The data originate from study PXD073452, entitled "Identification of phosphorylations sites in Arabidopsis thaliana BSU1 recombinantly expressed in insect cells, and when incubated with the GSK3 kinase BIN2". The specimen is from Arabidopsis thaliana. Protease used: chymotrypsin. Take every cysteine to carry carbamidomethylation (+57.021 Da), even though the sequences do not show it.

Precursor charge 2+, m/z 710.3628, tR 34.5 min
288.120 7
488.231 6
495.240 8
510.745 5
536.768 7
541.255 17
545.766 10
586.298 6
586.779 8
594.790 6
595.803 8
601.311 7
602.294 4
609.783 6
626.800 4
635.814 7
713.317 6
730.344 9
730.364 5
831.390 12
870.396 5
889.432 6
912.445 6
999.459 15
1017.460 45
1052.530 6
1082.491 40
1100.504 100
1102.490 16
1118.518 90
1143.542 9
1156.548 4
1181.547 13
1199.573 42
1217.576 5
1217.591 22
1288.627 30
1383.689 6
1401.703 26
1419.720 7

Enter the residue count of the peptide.
13 residues long.

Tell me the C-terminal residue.
Leucine or isoleucine, L/I.

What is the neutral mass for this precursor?
1418.711 Da, from (m/z − 1.00728) × 2.

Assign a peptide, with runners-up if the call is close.
QAKCLETGETVAI
Reliability: 0.99
Also possible: none

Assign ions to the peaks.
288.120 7 int ETG
488.231 6 b4
495.240 8 ?
510.745 5 ?
536.768 7 ?
541.255 17 ?
545.766 10 ?
586.298 6 ?
586.779 8 ?
594.790 6 ?
595.803 8 ?
601.311 7 b5
602.294 4 y11-NH3++
609.783 6 ?
626.800 4 ?
635.814 7 b12-H2O++
713.317 6 b6-NH3
730.344 9 ?
730.364 5 b6
831.390 12 b7
870.396 5 ?
889.432 6 ?
912.445 6 ?
999.459 15 b9-H2O
1017.460 45 b9
1052.530 6 ?
1082.491 40 ?
1100.504 100 b10-H2O
1102.490 16 ?
1118.518 90 b10
1143.542 9 ?
1156.548 4 ?
1181.547 13 ?
1199.573 42 b11-H2O
1217.576 5 b11
1217.591 22 ?
1288.627 30 b12
1383.689 6 ?
1401.703 26 ?
1419.720 7 precursor